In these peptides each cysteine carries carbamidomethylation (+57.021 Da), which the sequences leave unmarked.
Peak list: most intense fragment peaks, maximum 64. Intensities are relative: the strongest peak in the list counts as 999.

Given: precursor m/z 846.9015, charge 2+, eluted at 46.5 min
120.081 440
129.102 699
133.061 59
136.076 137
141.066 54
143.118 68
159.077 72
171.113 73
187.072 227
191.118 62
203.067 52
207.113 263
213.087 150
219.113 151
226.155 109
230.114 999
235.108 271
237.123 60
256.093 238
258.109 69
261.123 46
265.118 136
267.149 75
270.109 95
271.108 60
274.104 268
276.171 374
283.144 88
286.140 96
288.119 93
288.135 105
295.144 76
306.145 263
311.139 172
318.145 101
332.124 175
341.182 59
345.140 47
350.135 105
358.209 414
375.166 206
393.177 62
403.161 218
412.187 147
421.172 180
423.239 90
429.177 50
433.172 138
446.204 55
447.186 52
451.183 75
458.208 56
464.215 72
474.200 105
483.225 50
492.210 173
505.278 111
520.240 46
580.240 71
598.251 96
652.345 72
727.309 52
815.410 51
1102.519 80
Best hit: ADSFAVDATYFFKPN 99%
Modifications: none; Elemental formula: C80H109N17O24; Precursor error: +3.1 ppm; Share of listed intensity explained: 80%; Bond coverage: 11 of 14; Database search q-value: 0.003; Source protein: Porin OmpU (ompU, A0ABD4QS01); Taxon: Vibrio anguillarum; Observed mass: 1691.788 Da; Specificity: one end was not made by the enzyme
Matched peaks: y2 = 230.114, imm. F = 120.081, y3 = 358.209, int. FK = 276.171, int. SF = 235.108, b3 = 274.104, int. SFA = 306.145, int. SF-CO = 207.113, b3-H2O = 256.093, b2 = 187.072, b4-H2O = 403.161, b4 = 421.172, int. DSF-H2O = 332.124, b5 = 492.210, int. YF = 311.139, int. FA = 219.113, y2-NH3 = 213.087, int. TYF = 412.187, imm. Y = 136.076, int. TY = 265.118, y4 = 505.278, int. KP = 226.155, int. DSF = 350.135, b5-H2O = 474.200, int. SFA-H2O = 288.135, int. AVD = 286.140, int. DAT-H2O = 270.109, int. DAT = 288.119, int. FFK = 423.239, int. YF-CO = 283.144, y9 = 1102.519, int. FF = 295.144, int. DATY = 451.183, int. FF-CO = 267.149, int. AV = 171.113, y5 = 652.345, a2 = 159.077, a5 = 464.215, int. AV-CO = 143.118, int. FA-CO = 191.118, a4 = 393.177, int. TY-CO = 237.123, y3-NH3 = 341.182, y1 = 133.061, int. YFF = 458.208, int. DS = 203.067, y6 = 815.410, int. ATYF = 483.225

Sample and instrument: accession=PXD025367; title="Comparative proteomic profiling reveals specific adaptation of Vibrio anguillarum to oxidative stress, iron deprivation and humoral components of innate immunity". The origin of the sample is Vibrio anguillarum. Proteins were digested with trypsin. Acquired on Q Exactive with HCD.